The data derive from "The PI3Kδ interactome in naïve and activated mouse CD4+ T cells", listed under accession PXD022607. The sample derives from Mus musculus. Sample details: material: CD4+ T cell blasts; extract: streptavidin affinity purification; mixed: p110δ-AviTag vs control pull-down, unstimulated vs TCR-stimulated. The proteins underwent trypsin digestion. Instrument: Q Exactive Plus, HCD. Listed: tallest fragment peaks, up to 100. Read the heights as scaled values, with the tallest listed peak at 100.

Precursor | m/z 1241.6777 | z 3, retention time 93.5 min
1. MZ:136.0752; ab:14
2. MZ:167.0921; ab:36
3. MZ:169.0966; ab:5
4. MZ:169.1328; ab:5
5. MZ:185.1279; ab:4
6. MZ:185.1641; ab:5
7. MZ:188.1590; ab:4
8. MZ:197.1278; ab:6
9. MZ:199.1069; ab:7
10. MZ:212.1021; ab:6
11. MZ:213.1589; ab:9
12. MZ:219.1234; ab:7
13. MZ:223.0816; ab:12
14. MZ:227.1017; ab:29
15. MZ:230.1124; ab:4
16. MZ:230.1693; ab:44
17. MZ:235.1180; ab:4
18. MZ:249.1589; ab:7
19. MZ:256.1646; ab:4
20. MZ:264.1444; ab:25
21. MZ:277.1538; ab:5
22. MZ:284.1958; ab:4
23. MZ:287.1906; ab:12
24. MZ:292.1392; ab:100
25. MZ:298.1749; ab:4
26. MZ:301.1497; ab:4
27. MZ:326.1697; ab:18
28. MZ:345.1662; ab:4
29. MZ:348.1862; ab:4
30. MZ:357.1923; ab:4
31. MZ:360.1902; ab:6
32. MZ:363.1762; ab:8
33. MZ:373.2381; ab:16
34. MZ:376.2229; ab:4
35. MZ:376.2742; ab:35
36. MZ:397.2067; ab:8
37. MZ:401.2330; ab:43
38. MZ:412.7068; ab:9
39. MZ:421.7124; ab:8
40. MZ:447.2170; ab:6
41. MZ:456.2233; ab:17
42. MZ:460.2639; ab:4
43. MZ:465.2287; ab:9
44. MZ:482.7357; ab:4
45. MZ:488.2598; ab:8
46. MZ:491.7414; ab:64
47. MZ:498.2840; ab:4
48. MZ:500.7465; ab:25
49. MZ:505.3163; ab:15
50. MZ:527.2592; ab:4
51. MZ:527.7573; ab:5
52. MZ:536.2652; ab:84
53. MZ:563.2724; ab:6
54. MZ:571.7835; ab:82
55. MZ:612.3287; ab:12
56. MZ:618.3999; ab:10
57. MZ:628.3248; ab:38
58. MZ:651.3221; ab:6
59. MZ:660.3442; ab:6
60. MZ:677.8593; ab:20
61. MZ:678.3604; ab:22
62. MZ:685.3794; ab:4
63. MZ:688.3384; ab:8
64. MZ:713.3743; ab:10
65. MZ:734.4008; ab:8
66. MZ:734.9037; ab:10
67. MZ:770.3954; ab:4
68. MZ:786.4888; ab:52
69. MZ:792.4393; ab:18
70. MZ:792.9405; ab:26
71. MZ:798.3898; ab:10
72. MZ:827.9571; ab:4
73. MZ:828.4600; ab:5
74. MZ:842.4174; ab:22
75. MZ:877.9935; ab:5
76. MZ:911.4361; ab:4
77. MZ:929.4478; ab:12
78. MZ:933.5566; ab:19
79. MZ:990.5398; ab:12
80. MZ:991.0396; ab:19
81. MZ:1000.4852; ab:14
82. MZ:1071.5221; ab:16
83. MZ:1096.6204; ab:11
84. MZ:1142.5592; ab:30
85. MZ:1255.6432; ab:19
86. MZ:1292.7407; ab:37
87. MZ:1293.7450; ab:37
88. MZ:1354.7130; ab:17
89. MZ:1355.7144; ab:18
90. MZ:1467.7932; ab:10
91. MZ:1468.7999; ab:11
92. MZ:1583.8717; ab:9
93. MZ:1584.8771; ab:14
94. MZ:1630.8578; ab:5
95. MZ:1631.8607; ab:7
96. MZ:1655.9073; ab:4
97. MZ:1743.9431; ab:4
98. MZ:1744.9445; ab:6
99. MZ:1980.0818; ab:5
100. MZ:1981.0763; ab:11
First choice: (+229.16)-GNPNTESAAALVIYLPEVAPH(+57.02)PVYFPALEK(+229.16)
Certainty: favoured
Close rivals: none
Measured neutral mass: 3722.011 Da
Assignments:
376.27	y1 +K(+229.16)
505.32	y2 +E
618.40	y3 +L
786.49	y5 +PA
933.56	y6 +F
1096.62	y7 +Y
1292.74	y9 +PV
1583.87	y11 +PH(+57.02)
792.44	y11++
827.96	y12++ +A
1980.08	y15 +PEV
990.54	y15++
287.19	b1 +(+229.16)-G
401.23	b2 +N
498.28	b3 +P
612.33	b4 +N
713.37	b5 +T
842.42	b6 +E
929.45	b7 +S
1000.49	b8 +A
1071.52	b9 +A
1142.56	b10 +A
1255.64	b11 +L
1354.71	b12 +V
1467.79	b13 +I
1630.86	b14 +Y
1743.94	b15 +L
1468.80	y10-H2O
734.90	y10-H2O++
911.44	b7-H2O
373.24	a2
685.38	a5
212.10	SAA-H2O internal
230.11	SAA internal
256.16	AAL internal
284.20	ALV internal
301.15	SAAA internal
326.17	PEV internal
360.19	PVY internal
363.18	APH(+57.02) internal
376.22	VIY internal
397.21	PEVA internal
488.26	PH(+57.02)PV internal
651.32	PH(+57.02)PVY internal
688.34	PEVAPH(+57.02) internal
798.39	PH(+57.02)PVYF internal
136.08	imm Y
230.17	intact tag
792.94	y11++ isotope
828.46	y12++ isotope
991.04	y15++ isotope
1293.75	y9 isotope
1355.71	b12 isotope
1584.88	y11 isotope
1631.86	b14 isotope
1744.94	b15 isotope
1981.08	y15 isotope